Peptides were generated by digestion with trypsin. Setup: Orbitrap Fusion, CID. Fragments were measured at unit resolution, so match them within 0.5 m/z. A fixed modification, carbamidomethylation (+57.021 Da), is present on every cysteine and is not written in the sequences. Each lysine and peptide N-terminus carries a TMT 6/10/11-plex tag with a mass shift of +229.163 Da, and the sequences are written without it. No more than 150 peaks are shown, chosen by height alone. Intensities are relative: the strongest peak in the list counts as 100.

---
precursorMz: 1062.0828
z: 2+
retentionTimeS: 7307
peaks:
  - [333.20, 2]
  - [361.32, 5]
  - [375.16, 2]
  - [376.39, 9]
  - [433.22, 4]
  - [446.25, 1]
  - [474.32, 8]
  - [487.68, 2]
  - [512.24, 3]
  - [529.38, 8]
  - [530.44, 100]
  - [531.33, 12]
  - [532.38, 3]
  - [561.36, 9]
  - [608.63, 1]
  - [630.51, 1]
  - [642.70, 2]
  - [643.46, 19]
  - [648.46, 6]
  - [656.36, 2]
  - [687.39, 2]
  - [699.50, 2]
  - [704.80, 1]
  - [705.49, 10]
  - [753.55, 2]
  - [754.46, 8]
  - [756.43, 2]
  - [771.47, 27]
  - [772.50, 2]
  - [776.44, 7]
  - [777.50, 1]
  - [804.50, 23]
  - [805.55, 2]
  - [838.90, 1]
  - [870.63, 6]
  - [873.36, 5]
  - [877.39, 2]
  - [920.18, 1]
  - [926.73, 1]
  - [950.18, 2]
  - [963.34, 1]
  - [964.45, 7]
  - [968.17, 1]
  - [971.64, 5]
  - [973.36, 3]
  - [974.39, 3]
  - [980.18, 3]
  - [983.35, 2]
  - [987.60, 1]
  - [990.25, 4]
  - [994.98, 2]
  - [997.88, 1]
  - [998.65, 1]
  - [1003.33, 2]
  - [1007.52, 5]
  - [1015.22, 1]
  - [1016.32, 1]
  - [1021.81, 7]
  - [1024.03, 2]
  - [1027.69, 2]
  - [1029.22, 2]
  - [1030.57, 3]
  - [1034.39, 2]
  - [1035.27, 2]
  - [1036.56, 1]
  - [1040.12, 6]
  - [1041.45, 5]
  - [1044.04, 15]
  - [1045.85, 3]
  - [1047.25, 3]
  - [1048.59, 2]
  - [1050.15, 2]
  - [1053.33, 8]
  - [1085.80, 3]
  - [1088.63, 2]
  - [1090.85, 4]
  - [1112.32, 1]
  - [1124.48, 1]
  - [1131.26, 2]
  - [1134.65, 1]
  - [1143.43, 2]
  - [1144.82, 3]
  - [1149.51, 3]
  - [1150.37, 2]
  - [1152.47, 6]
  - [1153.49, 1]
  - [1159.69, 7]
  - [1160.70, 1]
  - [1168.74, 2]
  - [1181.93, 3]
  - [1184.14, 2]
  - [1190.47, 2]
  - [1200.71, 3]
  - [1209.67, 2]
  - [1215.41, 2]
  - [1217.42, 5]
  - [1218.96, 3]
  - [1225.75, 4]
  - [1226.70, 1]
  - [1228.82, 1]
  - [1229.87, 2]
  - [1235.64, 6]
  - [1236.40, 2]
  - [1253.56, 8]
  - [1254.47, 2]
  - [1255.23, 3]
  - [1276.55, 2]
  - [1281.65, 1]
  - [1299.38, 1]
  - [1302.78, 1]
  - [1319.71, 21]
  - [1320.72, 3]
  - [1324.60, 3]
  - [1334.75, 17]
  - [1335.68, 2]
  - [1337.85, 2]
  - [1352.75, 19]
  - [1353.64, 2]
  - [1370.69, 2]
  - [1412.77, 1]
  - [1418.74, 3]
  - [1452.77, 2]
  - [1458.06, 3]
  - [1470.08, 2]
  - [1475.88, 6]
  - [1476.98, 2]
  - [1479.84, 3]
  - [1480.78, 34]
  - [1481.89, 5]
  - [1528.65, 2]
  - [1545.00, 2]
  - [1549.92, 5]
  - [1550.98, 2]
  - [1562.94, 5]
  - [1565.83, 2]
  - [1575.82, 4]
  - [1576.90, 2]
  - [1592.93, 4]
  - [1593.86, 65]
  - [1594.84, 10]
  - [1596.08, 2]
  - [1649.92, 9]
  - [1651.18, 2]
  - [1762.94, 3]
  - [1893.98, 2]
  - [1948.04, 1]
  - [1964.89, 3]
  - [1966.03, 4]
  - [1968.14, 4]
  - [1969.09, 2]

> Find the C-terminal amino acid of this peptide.
K, lysine.

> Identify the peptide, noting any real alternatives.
{"MLSSGVCTSTVQLPGK": "99%"}

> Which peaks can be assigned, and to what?
361.32 (b1); 376.39 (y1); 433.22 (y2); 474.32 (b2); 530.44 (y3); 531.33 (y3 13C); 561.36 (b3); 643.46 (y4); 648.46 (b4); 705.49 (b5); 754.46 (y5-17); 771.47 (y5); 772.50 (y5 13C); 776.44 (a6); 804.50 (b6); 805.55 (b6 13C); 870.63 (y6); 964.45 (b7); 971.64 (y7); 1053.33 (precursor-18^2+); 1152.47 (b9); 1153.49 (b9 13C); 1159.69 (y9); 1160.70 (y9 13C); 1235.64 (b10-18); 1253.56 (b10); 1254.47 (b10 13C); 1319.71 (y10); 1320.72 (y10 13C); 1334.75 (b11-18); 1335.68 (b11-18 13C); 1352.75 (b11); 1353.64 (b11 13C); 1418.74 (y11); 1475.88 (y12); 1476.98 (y12 13C); 1480.78 (b12); 1481.89 (b12 13C); 1562.94 (y13); 1565.83 (a13); 1575.82 (b13-18); 1593.86 (b13); 1594.84 (b13 13C); 1649.92 (y14); 1762.94 (y15)

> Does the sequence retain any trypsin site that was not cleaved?
Zero.

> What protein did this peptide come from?
Retinol dehydrogenase 11 (RDH11, Q8TC12), residues 27 to 42.